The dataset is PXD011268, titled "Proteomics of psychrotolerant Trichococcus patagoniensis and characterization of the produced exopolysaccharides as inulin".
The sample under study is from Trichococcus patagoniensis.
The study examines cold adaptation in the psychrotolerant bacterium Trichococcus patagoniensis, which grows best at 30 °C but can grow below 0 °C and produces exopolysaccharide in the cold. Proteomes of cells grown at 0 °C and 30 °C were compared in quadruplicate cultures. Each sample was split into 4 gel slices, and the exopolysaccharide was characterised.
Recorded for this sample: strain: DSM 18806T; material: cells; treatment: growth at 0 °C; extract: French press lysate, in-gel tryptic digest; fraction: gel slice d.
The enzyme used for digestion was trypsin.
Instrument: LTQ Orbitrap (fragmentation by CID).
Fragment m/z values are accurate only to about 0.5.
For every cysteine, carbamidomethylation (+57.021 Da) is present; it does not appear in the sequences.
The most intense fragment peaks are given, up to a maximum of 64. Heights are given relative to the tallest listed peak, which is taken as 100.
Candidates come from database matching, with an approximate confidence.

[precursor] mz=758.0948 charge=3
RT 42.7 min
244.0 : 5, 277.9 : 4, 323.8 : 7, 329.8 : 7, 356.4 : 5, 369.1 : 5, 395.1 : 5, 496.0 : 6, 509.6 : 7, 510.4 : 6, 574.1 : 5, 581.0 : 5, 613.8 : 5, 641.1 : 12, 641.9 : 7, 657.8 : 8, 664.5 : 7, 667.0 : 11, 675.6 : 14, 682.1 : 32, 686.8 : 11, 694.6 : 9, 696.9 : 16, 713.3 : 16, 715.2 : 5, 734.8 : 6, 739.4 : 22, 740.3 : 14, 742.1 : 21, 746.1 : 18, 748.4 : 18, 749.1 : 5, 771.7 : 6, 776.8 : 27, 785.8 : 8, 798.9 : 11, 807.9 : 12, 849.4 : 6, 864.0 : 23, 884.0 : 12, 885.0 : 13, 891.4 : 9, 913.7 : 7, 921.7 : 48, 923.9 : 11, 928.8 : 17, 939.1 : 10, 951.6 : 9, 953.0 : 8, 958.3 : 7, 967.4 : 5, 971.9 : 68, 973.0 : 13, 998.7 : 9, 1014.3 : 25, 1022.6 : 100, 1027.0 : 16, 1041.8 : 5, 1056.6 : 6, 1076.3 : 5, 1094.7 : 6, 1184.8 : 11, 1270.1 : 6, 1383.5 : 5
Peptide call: DLTTDLLINERIVTTEARAK
Assignment confidence: 90%
Modifications: none
Chemical formula: C97H170N28O34
Theoretical neutral mass: 2271.2434 Da
Bonds covered: 8 of 19
From protein: Large ribosomal subunit protein bL17 (rplQ, A0A2T5IP66)
Location: 19-38
Protein's organism: Trichococcus patagoniensis
Order not fixed by the main ion series: D1-L2, N9-V13, T15-K20
Ion assignments: 675.6 y6, 776.8 y7, 694.6 y12++, 807.9 y14++, 864.0 y15++, 921.7 y16++, 971.9 y17++, 1022.6 y18++, 749.1 b13++, 356.4 y3-H2O, 742.1 y13-H2O++